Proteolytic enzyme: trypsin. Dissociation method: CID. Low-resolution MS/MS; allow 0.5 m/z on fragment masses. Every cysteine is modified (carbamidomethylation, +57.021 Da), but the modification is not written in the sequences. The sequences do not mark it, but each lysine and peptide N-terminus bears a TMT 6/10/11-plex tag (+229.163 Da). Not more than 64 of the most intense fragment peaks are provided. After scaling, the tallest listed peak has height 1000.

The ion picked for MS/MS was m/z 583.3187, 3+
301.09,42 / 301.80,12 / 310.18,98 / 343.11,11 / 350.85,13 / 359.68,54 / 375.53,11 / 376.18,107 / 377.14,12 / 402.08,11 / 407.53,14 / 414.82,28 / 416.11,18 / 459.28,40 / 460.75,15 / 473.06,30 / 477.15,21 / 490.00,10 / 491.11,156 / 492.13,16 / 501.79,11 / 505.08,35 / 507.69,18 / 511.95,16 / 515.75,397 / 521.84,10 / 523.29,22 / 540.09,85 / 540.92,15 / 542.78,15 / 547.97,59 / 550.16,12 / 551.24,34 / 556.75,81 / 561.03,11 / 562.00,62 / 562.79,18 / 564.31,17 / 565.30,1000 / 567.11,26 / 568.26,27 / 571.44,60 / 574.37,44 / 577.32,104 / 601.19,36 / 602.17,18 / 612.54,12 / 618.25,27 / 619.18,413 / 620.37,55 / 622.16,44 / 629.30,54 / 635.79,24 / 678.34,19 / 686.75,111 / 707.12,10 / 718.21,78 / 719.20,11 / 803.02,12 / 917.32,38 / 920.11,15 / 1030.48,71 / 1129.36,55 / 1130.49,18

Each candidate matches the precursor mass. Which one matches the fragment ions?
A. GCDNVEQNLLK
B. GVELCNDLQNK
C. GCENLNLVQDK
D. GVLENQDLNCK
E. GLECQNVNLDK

Answer: C, GCENLNLVQDK.

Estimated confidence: 0.99
Ion assignments:
310.18: y3++
359.68: y4++
376.18: y1
377.14: y1 iso1
459.28: b6++
491.11: y2
492.13: y2 iso1
515.75: b7++
547.97: a3
556.75: b8-H2O++ or b8-NH3++
565.30: b8++
577.32: precursor-H2O+++
601.19: y3-H2O
602.17: y3-H2O iso1
619.18: y3
620.37: y3 iso1
629.30: b9++
686.75: b10++
718.21: y4
719.20: y4 iso1
917.32: b6
1030.48: b7
1129.36: b8
1130.49: b8 iso1